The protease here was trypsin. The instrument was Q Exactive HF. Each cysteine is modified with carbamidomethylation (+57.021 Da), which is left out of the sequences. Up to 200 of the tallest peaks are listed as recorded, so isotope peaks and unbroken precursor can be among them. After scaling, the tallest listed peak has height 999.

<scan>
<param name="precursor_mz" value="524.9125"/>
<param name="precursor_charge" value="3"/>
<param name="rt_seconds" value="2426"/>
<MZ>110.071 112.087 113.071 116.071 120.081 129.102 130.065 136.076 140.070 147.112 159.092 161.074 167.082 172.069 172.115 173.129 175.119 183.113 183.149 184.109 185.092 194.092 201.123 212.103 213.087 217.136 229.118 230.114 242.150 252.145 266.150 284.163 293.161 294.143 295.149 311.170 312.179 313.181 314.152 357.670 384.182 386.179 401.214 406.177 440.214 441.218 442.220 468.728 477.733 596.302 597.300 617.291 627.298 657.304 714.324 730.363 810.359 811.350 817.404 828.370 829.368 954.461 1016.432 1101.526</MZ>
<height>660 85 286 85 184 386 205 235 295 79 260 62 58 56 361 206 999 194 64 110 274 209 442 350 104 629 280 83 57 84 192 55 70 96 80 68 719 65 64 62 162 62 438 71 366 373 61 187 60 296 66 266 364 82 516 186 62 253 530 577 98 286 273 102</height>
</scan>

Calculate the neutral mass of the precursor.
Computed: 1571.716 Da. Method: (m/z − 1.00728) × 3.

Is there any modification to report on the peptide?
None to report.

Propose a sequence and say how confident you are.
QTVEVGMNSWEHR, probability 0.99

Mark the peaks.
y1 +R = 175.119, y2 +H = 312.179, y3 +E = 441.218, y4 +W = 627.298, y4++ = 314.152, y5 +S = 714.324, y5++ = 357.670, y6 +N = 828.370, y8 +GM = 1016.432, b2 +QT = 230.114, y6-H2O = 810.359, y6-NH3 = 811.350, y6-NH3++ = 406.177, b2-H2O = 212.103, b2-NH3 = 213.087, b3-H2O = 311.170, b4-H2O = 440.214, b6-H2O = 596.302, internal TV-CO = 173.129, internal TV-H2O = 183.113, internal TV = 201.123, internal VE = 229.118, immonium H = 110.071, immonium R-NH3 = 112.087, immonium W = 159.092, y2 13C = 313.181, y3 13C = 442.220, b6-H2O 13C = 597.300, y6 13C = 829.368

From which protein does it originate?
Bifunctional protein FolD (folD, A0A1I7NS64, Hyphomicrobium facile), residues 58 to 70 (shared; other genes: 1).

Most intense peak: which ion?
The signal at m/z 175.119 is annotated y1: the last residue (R), charge 1+.

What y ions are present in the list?
y1, y2, y3, y4, y5, y6 and y8.